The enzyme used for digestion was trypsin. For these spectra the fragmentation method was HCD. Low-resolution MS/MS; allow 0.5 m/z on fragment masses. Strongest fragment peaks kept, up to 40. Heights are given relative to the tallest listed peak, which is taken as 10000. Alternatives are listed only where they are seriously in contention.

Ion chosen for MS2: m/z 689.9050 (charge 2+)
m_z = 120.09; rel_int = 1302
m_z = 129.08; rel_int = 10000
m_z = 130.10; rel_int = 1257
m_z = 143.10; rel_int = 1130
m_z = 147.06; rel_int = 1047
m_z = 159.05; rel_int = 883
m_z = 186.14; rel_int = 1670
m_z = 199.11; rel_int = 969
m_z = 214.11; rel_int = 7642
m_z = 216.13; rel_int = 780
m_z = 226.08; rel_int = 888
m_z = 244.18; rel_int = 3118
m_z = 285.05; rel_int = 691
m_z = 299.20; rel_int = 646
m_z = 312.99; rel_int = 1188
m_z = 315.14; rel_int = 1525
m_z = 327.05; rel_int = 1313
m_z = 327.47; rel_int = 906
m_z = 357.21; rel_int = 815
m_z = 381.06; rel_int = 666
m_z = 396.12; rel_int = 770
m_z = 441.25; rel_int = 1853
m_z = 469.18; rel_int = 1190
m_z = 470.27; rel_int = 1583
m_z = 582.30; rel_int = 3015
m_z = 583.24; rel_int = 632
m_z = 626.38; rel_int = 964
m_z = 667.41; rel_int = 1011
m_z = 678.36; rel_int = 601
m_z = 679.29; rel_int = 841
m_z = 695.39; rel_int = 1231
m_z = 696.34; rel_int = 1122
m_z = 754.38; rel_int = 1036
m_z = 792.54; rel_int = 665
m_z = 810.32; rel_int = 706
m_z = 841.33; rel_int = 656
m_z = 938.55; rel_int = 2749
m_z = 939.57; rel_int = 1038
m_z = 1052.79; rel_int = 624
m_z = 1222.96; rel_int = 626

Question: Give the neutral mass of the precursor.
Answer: Computed: 1377.795 Da. Method: (m/z − 1.00728) × 2.

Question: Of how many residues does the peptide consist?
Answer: 13 residues long.

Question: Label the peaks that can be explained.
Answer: a1 (129.08), y1 (147.06), a2 (186.14), b2 (214.11), y2-H2O (226.08), y2 (244.18), a3 (299.20), b3 (327.05), y3 (357.21), b4 (441.25), y4 (470.27), y6 (626.38), y7 (754.38), b8-H2O (792.54), b8 (810.32), y9 (938.55), y9 isotope (939.57)

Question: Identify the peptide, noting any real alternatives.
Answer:
#1 [Carbamidomethyl]-VGLNPSQGVLLPK - 0.90

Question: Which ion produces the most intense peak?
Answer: What appears at m/z 129.08 is a1, namely the first residue (V), charge 1+, minus CO.